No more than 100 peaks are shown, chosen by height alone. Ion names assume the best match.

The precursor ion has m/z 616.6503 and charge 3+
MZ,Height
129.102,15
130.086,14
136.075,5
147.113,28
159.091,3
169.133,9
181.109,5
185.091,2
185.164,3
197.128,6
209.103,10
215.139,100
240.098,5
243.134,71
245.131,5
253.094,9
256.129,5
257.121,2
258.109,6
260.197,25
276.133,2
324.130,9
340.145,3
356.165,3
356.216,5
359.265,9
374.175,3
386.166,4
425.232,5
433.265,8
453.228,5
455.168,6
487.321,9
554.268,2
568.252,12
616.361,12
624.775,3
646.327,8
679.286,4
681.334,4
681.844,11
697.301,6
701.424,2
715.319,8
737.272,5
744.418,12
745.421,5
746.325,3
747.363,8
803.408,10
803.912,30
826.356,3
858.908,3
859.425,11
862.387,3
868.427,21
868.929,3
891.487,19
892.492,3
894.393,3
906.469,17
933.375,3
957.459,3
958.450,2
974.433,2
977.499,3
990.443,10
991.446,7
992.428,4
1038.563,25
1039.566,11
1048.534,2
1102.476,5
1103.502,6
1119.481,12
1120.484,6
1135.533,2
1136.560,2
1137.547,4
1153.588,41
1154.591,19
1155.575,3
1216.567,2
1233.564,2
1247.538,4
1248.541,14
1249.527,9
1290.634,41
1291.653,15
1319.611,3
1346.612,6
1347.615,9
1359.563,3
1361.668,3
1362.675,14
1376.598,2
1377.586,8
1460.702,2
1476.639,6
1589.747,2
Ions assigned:
215.139 → a2
243.134 → b2
1153.588 → y9
1290.634 → y10
147.113 → y1
260.197 → y2
1038.563 → y8
1154.591 → y9+i
891.487 → y7
129.102 → y1-H2O
130.086 → y1-NH3
744.418 → y6
1039.566 → y8+i
859.425 → y14-NH3^2
209.103 → int AH
803.408 → y13^2
253.094 → int HD
487.321 → y4
359.265 → y3
324.130 → int AHD
258.109 → int QE
455.168 → int MAHD
181.109 → int AH-CO
453.228 → int LMAH
240.098 → int QE-H2O
356.216 → b3
245.131 → int LM
745.421 → y6+i
681.334 → y11^2
386.166 → int QEQ
1361.668 → y11
892.492 → y7+i
858.908 → y14-H2O^2
340.145 → int MAH
356.165 → int ELM-H2O
957.459 → b8
374.175 → int ELM
1136.560 → y9-NH3
276.133 → int FQ
Best candidate: IELMAHDFFQEQVIK
ID confidence: very high
Also possible: none in contention
Modified residues: none; Chemical formula: C85H130N20O24S; Explained intensity: 60%; Cleavages seen: 12 of 14; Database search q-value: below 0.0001; Source protein: O-methyltransferase C-terminal domain-containing protein (SMACR_04306, A0A8S8ZY49); Measured neutral mass: 1846.929 Da; Order not shown by the fragments: I1-E2, Q10-E11

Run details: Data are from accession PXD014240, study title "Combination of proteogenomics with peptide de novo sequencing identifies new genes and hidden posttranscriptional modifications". Sample organism: Sordaria macrospora. Recorded for this sample: strain: R19027 (wild type); genotype: wild type; genome: PRJNA391581; material: mycelium; time: 7 days; medium: BMM liquid medium; method: trypsin digestion, pH 8. Proteolysis was carried out with trypsin.